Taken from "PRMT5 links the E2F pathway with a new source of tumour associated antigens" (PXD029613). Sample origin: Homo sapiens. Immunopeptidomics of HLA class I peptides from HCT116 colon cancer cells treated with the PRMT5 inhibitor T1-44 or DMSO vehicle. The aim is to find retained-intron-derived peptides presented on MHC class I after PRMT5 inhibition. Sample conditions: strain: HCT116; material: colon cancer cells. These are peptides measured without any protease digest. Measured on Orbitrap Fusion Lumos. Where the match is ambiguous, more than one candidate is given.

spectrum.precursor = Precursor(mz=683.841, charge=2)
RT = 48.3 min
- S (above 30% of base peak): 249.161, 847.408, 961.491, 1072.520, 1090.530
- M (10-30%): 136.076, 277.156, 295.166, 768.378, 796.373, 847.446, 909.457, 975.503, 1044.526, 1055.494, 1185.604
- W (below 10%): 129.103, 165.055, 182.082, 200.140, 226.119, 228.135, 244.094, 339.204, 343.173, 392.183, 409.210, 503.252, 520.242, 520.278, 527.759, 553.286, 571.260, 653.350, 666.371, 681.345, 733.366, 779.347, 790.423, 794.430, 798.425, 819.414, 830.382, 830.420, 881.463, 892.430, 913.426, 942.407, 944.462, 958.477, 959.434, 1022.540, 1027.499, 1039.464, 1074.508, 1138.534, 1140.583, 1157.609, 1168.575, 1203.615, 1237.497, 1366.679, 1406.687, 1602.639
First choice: YIDQGRNPQLY
Probability correct: 99%
PTMs: none; Calculated mass: 1365.6677 Da; Intensity explained: 74%; Bonds covered: 10 of 10; Measured neutral mass: 1365.667 Da
Assignments: y1 (182.082), y2 (295.166), y4 (520.278), y6 (790.423), y7 (847.446), y8 (975.503), y9 (1090.530), y10 (1203.615), b2 (277.156), b3 (392.183), b4 (520.242), b6 (733.366), b7 (847.408), b8 (944.462), b9 (1072.520), b10 (1185.604), y4-NH3 (503.252), y7-NH3 (830.420), y8-NH3 (958.477), b7-NH3 (830.382), b9-NH3 (1055.494), b9-H2O 2+ (527.759), b10-NH3 (1168.575), a2 (249.161), a7 (819.414), a9 (1044.526), a10 (1157.609), parent (1366.679), int PQ (226.119), int DQ (244.094), int PQL (339.204), Y immonium (136.076)